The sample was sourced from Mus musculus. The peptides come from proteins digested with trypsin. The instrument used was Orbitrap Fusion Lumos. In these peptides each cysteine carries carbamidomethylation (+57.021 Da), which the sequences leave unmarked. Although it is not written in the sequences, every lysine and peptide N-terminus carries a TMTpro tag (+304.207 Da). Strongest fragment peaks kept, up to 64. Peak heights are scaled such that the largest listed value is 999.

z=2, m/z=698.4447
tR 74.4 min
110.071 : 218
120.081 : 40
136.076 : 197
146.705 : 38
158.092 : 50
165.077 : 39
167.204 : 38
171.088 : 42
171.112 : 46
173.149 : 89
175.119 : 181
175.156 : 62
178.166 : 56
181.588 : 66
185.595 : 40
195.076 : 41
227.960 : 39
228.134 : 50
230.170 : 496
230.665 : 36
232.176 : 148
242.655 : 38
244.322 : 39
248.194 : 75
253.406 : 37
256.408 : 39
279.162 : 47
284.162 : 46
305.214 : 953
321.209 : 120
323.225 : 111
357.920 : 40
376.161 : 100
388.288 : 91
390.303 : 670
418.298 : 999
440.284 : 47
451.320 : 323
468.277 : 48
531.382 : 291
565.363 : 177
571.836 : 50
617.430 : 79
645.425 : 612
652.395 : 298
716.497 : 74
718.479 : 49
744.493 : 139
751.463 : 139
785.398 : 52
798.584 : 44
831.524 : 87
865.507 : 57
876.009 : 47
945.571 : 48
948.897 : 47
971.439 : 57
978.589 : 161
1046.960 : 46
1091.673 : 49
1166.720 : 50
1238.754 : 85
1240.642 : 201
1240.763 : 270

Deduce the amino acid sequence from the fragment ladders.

Converting the precursor at m/z 698.4447 (2+) to neutral mass gives 1394.875 Da.

Take water plus a proton (19.018) as the start and read the y series from the C-terminus:
y1 451.320: +432.302 = K(+304.21)
y2 565.363: +114.043 = N
y3 652.395: +87.032 = S
y4 751.463: +99.068 = V
y5 865.507: +114.044 = N
y6 978.589: +113.082 = L/I
From the final y ion to the full peptide (MH+): 417.29 = L/I with the terminal +304.21

Starting from a proton (1.007), the b series reads from the N-terminus:
b1 418.298: +417.291 = L/I with the terminal +304.21
b2 531.382: +113.084 = L/I
b3 645.425: +114.043 = N
b4 744.493: +99.068 = V
b5 831.524: +87.031 = S
b6 945.571: +114.047 = N
From the last b ion to the whole peptide (MH+, less water): 432.30 = K(+304.21)

The peptide in the match is ILNVSNK, at 1394.874 Da by calculation. Telling L from I takes more than these masses.

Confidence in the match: 0.99
Ions assigned: b1 at 418.298 | tag ion at 305.214 | a1 at 390.303 | b3 at 645.425 | y1 at 451.320 | y3 at 652.395 | b2 at 531.382 | y2 at 565.363 | y6 at 978.589 | y4 at 751.463 | b4 at 744.493 | b5 at 831.524 | a3 at 617.430 | a4 at 716.497 | y5 at 865.507 | internal LN at 228.134 | b6 at 945.571